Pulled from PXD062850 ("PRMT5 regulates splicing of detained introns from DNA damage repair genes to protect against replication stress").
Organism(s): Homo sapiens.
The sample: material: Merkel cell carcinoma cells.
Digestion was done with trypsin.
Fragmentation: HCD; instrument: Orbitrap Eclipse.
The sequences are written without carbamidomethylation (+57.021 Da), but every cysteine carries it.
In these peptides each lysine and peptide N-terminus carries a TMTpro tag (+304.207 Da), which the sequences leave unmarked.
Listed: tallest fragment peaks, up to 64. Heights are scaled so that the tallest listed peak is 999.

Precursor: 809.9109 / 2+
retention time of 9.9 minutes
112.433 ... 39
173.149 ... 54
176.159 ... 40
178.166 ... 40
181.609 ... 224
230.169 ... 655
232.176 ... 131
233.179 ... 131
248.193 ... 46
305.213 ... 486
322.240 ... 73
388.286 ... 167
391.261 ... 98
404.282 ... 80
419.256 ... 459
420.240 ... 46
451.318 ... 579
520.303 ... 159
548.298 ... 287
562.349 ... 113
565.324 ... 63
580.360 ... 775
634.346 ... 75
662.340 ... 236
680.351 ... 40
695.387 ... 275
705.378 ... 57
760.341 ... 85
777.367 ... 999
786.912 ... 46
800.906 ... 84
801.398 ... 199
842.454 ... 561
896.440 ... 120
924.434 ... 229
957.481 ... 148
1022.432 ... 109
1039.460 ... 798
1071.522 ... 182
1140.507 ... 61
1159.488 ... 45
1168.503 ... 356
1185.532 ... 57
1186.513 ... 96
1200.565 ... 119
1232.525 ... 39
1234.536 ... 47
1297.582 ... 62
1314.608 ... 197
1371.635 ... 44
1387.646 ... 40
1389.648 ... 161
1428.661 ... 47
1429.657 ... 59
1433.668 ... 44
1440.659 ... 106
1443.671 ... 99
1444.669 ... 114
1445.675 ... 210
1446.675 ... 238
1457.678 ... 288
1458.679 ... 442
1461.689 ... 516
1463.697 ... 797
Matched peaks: cleaved tag (305.21) | a(1) (391.26) | b(1) (419.26) | y(1) (451.32) | a(2) (520.30) | b(2) (548.30) | y(2)-H2O (562.35) | y(2) (580.36) | a(3) (634.35) | b(3) (662.34) | y(3) (695.39) | b(4)-NH3 (760.34) | b(4) (777.37) | prec-H2O²⁺ (800.91) | prec-NH3²⁺ (801.40) | y(4) (842.45) | a(5) (896.44) | b(5) (924.43) | y(5) (957.48) | b(6)-NH3 (1022.43) | b(6) (1039.46) | y(6) (1071.52) | a(7) (1140.51) | b(7) (1168.50) | y(7) (1200.57)
Best candidate: NENDFDEK (99%)
Modifications: only the fixed ones; Formula: C57[13C]14H109N13[15N]4O25; Monoisotopic mass: 1617.8132 Da; Mass error: -3.7 ppm; Bonds covered: 7 of 7; Species: Homo sapiens; Neutral mass: 1617.807 Da; Order not fixed by the main ion series: none